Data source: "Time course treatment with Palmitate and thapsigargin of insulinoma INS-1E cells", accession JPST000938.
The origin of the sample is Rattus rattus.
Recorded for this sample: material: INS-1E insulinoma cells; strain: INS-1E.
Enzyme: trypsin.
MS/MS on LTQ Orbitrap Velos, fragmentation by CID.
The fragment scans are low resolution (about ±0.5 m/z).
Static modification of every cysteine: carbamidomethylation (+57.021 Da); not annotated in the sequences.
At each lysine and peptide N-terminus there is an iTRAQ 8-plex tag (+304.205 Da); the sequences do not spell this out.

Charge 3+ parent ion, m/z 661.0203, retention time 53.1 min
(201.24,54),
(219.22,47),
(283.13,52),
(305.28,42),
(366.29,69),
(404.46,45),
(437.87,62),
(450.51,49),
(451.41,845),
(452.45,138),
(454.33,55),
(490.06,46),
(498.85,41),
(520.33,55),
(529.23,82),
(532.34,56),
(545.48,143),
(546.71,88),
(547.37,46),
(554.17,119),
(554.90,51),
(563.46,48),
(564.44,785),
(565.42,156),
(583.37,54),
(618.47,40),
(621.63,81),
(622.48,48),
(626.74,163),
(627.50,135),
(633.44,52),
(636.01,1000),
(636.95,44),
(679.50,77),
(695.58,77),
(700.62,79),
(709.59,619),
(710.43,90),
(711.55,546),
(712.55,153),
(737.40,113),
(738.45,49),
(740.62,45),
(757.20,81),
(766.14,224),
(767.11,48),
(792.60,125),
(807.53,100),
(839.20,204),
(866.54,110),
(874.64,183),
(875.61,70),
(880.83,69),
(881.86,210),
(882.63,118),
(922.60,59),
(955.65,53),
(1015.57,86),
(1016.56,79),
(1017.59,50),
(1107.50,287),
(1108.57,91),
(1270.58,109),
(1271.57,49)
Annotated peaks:
y1	451.41
y2	564.44
y3	711.55
y4	874.64
y4^2	437.87
b2	520.33
b5	807.53
b6	922.60
b8	1107.50
b8^2	554.17
b9	1270.58
b9^2	636.01
b10^2	709.59
b11^2	766.14
y2-NH3	547.37
b8-H2O^2	545.48
b11-H2O^2	757.20
y1 M+1	452.45
y2 M+1	565.42
y3 M+1	712.55
y4 M+1	875.61
b8 M+1	1108.57
b9 M+1	1271.57
Top hit: TNTGEDGQYFLK (very high, 99%)
Modified residues: only the fixed ones | Monoisotopic mass: 1980.0414 Da | Explained intensity: 65% | Cleavages seen: 7 of 11 | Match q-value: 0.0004 | Protein: RNA-binding protein Nova-1 (Nova1, Q80WA4) | Observed mass: 1980.039 Da